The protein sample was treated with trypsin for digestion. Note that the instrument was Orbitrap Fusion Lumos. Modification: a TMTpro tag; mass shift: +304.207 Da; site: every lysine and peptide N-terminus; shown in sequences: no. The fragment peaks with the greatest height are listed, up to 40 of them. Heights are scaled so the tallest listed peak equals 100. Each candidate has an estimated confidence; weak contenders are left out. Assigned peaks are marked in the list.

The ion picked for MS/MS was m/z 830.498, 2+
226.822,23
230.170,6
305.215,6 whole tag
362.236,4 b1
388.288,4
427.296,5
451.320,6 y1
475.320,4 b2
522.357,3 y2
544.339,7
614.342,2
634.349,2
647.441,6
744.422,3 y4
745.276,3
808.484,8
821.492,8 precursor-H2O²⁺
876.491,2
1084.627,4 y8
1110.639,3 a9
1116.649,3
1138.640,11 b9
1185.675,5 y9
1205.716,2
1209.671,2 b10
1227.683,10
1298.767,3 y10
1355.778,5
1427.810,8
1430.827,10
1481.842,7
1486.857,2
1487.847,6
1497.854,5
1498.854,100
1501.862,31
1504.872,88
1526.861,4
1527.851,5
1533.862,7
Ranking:
  GLTGLGLAEAK with a sodium ion in place of a proton (+21.982 Da) (unlocalised) - 0.40
Precursor neutral mass: 1658.981 Da